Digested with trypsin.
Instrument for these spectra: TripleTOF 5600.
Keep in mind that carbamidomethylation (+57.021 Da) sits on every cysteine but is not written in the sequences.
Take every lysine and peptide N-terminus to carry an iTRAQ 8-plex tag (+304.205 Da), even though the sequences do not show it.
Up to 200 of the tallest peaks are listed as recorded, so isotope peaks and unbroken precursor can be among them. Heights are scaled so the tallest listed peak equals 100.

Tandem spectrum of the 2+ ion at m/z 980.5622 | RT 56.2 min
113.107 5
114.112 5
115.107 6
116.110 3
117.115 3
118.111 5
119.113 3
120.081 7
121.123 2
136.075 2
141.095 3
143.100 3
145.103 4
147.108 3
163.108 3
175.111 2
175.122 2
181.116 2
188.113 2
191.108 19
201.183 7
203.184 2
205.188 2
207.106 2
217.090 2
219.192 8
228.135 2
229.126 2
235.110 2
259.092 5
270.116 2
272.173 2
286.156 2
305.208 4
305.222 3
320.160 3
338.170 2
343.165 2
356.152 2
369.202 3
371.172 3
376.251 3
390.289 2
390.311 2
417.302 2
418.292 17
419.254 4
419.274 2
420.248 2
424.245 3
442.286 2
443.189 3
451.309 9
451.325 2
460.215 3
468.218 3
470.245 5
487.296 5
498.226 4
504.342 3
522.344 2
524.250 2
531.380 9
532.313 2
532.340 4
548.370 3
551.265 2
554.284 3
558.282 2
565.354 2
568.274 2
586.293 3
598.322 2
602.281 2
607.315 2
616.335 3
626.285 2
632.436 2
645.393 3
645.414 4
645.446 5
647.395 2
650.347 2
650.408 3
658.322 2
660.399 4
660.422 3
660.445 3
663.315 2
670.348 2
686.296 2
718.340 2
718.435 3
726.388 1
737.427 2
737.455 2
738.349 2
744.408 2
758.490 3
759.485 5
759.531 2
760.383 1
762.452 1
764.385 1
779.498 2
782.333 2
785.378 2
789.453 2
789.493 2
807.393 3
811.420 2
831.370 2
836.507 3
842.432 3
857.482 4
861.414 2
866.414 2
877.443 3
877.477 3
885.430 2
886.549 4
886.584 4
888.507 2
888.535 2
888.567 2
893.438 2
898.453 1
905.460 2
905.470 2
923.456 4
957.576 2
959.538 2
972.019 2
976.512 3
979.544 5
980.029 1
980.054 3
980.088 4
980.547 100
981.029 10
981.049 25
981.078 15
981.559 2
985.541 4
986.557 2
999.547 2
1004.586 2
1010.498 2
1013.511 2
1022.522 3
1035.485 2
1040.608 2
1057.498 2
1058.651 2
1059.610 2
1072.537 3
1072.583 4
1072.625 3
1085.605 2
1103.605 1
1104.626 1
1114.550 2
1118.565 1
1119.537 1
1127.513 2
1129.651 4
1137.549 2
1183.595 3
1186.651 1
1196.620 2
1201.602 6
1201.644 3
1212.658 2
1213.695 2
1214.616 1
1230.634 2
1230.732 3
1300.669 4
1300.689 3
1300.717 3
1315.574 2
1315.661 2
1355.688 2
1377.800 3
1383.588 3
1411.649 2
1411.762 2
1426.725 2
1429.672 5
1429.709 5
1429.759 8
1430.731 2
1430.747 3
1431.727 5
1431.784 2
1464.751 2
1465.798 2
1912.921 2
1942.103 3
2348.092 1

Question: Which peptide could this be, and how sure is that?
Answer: ILEVESQLQEALQR
Assignment confidence: 99%
Next best: nothing close

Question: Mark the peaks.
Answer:
m/z 113.107: reporter ion
m/z 114.112: reporter ion
m/z 115.107: reporter ion
m/z 116.110: reporter ion
m/z 117.115: reporter ion
m/z 118.111: reporter ion
m/z 119.113: reporter ion
m/z 175.122: y(1)
m/z 286.156: y(2)-17
m/z 418.292: b(1)
m/z 420.248: y(7)-18^2
m/z 487.296: y(4)
m/z 531.380: b(2)
m/z 598.322: y(5)-18
m/z 616.335: y(5)
m/z 632.436: a(3)
m/z 660.422: b(3)
m/z 726.388: y(6)-18
m/z 744.408: y(6)
m/z 759.485: b(4)
m/z 857.482: y(7)
m/z 888.535: b(5)
m/z 980.547: precursor^2
m/z 981.049: precursor^2 iso1
m/z 985.541: y(8)
m/z 1072.583: y(9)
m/z 1085.605: b(7)-18
m/z 1103.605: b(7)
m/z 1183.595: y(10)-18
m/z 1201.602: y(10)
m/z 1300.689: y(11)
m/z 1429.709: y(12)

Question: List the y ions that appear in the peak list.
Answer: y1, y4, y5, y6, y7, y8, y9, y10, y11 and y12.

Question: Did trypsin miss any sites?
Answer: Count: 0.

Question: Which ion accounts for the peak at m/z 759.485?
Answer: The ion b(4) gives the peak at m/z 759.485; it corresponds to the first 4 residues (ILEV), charge 1+.

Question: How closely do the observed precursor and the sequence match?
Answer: The theoretical value, m/z 980.5545, yields a relative error of +7.9 ppm.